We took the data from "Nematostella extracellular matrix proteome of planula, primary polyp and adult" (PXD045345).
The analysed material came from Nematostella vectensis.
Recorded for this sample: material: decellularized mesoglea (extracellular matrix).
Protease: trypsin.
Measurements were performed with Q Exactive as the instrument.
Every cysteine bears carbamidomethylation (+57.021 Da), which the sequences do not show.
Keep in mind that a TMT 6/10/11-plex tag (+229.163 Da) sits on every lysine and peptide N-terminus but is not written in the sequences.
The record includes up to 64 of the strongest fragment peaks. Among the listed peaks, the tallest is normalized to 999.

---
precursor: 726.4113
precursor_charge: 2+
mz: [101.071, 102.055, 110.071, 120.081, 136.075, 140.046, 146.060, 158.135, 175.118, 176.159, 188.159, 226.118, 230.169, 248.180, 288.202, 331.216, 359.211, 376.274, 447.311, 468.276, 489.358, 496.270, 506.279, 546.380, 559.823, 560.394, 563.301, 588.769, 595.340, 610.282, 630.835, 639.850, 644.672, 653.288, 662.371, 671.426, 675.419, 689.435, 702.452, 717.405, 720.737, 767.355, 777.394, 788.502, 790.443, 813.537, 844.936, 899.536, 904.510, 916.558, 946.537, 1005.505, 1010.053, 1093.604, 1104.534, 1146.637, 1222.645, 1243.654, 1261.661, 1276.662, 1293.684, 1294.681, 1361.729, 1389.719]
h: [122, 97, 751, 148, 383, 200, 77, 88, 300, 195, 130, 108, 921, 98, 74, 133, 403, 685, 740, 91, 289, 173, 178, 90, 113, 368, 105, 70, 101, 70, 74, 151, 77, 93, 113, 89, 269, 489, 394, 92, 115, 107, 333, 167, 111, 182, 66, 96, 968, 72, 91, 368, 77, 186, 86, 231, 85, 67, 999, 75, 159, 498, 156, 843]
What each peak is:
376.274,y_1 +K
447.311,y_2 +A
675.419,y_4 +LD
790.443,y_5 +D
946.537,y_7 +GV
1093.604,y_8 +F
359.211,b_1 +E
506.279,b_2 +F
563.301,b_3 +G
662.371,b_4 +V
777.394,b_5 +D
1005.505,b_7 +LD
331.216,a_1
717.405,parent-18(2+)
102.055,immonium E
120.081,immonium F
230.169,tag ion
Proposed sequence: EFGVDLDAK
Chance of being right: 0.99
PTMs: only the fixed ones
Precursor mass error: +0.5 ppm
Share of listed intensity explained: 33%
Bonds covered: 7 of 8
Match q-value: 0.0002
Protein's organism: Nematostella vectensis
Observed mass: 1450.808 Da
Residues the ladder does not order: L6-D7